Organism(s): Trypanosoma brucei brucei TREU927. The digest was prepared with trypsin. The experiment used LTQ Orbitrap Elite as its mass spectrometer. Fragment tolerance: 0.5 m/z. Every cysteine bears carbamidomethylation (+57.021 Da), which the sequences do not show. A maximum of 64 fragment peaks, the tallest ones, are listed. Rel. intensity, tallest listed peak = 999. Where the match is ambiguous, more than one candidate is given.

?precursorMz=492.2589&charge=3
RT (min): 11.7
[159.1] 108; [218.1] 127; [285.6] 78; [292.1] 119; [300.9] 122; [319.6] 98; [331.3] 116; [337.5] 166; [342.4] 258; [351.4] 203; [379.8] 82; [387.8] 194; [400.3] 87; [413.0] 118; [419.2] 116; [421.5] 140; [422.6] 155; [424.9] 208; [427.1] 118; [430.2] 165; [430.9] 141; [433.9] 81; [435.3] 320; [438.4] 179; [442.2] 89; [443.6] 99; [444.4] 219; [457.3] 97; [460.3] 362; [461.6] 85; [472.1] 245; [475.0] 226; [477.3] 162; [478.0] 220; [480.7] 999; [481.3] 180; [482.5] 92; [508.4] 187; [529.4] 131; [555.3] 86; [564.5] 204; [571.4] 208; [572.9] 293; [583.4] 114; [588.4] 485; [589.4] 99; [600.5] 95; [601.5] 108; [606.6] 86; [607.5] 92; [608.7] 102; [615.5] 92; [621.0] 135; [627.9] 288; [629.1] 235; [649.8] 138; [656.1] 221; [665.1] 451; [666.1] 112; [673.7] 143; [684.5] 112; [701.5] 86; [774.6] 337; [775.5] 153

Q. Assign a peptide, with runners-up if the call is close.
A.
#1 KRDEATWQEIAK, confident

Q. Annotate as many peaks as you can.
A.
159.1  imm. W
218.1  y2
285.6  y5-H2O++
331.3  y3
351.4  b6++
387.8  y6++
400.3  b3
435.3  b7-H2O++
438.4  y7++
444.4  b7++
460.3  y4
508.4  b8++
529.4  b4
572.9  b9++
588.4  y5
589.4  y5 isotope
600.5  b5
665.1  b11++
701.5  b6
774.6  y6
775.5  y6 isotope

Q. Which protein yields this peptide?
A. RNA-editing substrate-binding complex 6 protein domain-containing protein (Tb06.4M18.600, Q584T3), residues 442 to 453.

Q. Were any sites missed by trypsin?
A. n = 2; after K1 and R2.